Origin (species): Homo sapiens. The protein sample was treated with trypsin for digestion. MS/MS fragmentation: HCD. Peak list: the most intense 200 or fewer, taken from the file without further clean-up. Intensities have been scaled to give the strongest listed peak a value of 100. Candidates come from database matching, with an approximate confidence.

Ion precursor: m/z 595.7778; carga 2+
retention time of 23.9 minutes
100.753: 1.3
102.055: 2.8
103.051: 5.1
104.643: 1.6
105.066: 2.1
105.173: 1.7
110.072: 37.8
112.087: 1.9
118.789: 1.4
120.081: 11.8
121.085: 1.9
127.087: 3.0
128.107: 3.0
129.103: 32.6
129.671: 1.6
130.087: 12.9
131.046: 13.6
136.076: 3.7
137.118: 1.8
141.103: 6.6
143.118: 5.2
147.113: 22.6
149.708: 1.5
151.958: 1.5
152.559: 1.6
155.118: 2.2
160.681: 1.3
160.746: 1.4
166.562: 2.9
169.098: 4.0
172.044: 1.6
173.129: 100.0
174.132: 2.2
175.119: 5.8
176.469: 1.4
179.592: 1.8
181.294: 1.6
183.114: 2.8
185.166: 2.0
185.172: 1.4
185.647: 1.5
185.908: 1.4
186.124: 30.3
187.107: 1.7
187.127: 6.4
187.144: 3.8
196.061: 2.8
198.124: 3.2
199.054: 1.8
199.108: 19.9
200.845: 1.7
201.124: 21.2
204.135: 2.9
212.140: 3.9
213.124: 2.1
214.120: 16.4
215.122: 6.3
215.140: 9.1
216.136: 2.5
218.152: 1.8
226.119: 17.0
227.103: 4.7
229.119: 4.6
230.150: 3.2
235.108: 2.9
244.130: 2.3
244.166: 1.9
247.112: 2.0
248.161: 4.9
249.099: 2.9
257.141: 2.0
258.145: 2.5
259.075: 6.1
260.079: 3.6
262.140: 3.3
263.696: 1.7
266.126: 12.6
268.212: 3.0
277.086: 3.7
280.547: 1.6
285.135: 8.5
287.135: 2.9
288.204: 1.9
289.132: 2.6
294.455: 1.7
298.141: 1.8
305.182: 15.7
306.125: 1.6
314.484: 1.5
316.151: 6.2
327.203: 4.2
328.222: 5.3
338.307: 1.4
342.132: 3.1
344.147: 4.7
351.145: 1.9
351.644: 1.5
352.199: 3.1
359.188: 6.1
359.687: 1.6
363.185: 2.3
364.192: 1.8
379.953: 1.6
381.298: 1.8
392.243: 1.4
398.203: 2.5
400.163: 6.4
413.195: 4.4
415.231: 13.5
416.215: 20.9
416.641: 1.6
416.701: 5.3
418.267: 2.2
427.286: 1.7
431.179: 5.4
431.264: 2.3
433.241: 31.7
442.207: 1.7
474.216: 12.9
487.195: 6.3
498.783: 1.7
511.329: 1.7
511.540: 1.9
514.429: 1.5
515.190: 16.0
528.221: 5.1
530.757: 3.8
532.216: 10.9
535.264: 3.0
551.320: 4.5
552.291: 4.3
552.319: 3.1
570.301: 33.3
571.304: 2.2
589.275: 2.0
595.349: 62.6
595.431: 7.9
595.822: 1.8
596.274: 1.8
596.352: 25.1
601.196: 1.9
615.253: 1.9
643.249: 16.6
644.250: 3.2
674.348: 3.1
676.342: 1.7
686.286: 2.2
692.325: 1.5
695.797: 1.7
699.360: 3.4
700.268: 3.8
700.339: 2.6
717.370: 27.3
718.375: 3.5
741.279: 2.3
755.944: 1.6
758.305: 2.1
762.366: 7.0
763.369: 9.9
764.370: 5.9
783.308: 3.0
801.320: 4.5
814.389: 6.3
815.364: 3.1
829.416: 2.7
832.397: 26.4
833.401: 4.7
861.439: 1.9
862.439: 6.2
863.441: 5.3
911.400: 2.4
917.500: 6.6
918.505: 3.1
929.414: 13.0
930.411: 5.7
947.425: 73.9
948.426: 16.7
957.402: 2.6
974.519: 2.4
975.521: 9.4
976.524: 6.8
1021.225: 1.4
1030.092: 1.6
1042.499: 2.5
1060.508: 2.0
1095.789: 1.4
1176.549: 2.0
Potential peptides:
1. [Carbamyl]-SIDDFHQGTK, 0.99
Mods: carbamylation on the N-terminus | Monoisotopic mass: 1189.5364 Da | Precursor error: +3.9 ppm | Share of listed intensity explained: 48% | Backbone bonds with an ion: 9 of 9 | From protein: Dihydropyrimidinase (DPYS, Q14117) | Residues: 79-88 | Protein's organism: Homo sapiens | Measured neutral mass: 1189.541 Da
Peaks accounted for: 103.051 a1; 110.072 H immonium; 120.081 F immonium; 121.085 F immonium M+1; 129.103 y1-H2O; 130.087 y1-NH3; 131.046 b1; 147.113 y1; 201.124 internal ID-CO; 216.136 a2; 226.119 b2-H2O; 229.119 internal ID; 230.150 y2-H2O; 244.130 b2; 248.161 y2; 257.141 internal FH-CO; 266.126 internal HQ; 285.135 internal FH; 287.135 internal QGT; 305.182 y3; 344.147 internal IDD; 359.188 y6^2+; 359.687 y6^2+ M+1; 400.163 internal DFH; 413.195 internal FHQ; 415.231 y4-H2O; 416.215 y4-NH3; 416.701 y7^2+; 433.241 y4; 474.216 y8^2+; 515.190 internal DDFH; 528.221 internal DFHQ; 530.757 y9^2+; 552.291 y5-H2O; 570.301 y5; 571.304 y5 M+1; 699.360 y6-H2O; 700.339 y6-NH3; 717.370 y6; 718.375 y6 M+1; 758.305 b6; 814.389 y7-H2O; 815.364 y7-NH3; 832.397 y7; 833.401 y7 M+1; 929.414 y8-H2O; 930.411 y8-H2O M+1; 947.425 y8; 948.426 y8 M+1; 1042.499 y9-H2O; 1060.508 y9